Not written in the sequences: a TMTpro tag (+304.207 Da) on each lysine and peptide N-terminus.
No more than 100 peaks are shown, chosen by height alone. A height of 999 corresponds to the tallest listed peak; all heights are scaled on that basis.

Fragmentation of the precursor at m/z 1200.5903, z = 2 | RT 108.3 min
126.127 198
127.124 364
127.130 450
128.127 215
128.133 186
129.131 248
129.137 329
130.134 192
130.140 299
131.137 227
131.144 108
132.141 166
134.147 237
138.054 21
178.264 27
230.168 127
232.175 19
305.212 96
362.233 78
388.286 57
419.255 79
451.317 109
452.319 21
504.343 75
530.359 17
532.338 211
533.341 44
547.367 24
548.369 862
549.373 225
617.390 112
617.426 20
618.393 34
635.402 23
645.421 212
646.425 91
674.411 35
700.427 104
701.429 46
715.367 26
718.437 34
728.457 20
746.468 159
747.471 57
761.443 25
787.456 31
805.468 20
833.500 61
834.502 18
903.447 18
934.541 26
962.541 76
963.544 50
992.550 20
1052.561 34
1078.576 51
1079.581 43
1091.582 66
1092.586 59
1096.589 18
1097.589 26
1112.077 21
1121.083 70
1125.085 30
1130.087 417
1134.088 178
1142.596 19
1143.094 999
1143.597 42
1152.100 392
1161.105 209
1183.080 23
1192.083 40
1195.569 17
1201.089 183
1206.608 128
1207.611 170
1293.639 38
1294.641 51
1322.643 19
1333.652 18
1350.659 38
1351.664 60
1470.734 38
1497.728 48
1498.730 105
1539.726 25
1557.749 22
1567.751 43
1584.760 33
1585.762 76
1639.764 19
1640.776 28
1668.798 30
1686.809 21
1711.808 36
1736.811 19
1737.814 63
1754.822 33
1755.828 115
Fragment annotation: 451.317 -> y_1+ +K, 548.369 -> y_2+ +P, 715.367 -> y_3+ +S(ph), 903.447 -> y_5+ +ST, 362.233 -> b_1+ +G, 419.255 -> b_2+ +G, 532.338 -> b_3+ +L, 645.421 -> b_4+ +L, 746.468 -> b_5+ +T, 833.500 -> b_6+ +S, 962.541 -> b_7+ +E, 1091.582 -> b_8+ +E, 1206.608 -> b_9+ +D, 1293.639 -> b_10+ +S, 1350.659 -> b_11+ +G, 1497.728 -> b_12+ +F, 1584.760 -> b_13+ +S, 530.359 -> y_2-H2O+, 617.390 -> y_3-H3PO4+, 718.437 -> y_4-H3PO4+, 805.468 -> y_5-H3PO4+, 1096.589 -> y_8-H3PO4+, 728.457 -> b_5-H2O+, 1754.822 -> b_15-H3PO4+, 504.343 -> a_3+, 617.426 -> a_4+, 934.541 -> a_7+, 1192.083 -> parent-NH3++, 305.212 -> tag ion, 126.127 -> reporter ion, 127.124 -> reporter ion, 127.130 -> reporter ion, 128.127 -> reporter ion, 128.133 -> reporter ion, 129.131 -> reporter ion, 129.137 -> reporter ion, 130.134 -> reporter ion, 130.140 -> reporter ion, 131.137 -> reporter ion, 131.144 -> reporter ion, 132.141 -> reporter ion, 134.147 -> reporter ion, 452.319 -> y_1+ isotope, 533.341 -> b_3+ isotope, 549.373 -> y_2+ isotope, 618.393 -> y_3-H3PO4+ isotope, 646.425 -> b_4+ isotope, 747.471 -> b_5+ isotope, 834.502 -> b_6+ isotope, 963.544 -> b_7+ isotope, 1092.586 -> b_8+ isotope, 1207.611 -> b_9+ isotope, 1294.641 -> b_10+ isotope, 1351.664 -> b_11+ isotope
Best candidate: GGLLTSEEDSGFSTS(ph)PK, 0.95
Elemental formula: C88[13C]14H165N20[15N]4O39P; Precursor error: -3.9 ppm; Intensity explained: 63%; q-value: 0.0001; Observed mass: 2399.166 Da; Stretches of unproven order: none

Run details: Sample details: fraction: 7. Cleavage enzyme: trypsin. Fragmented by HCD.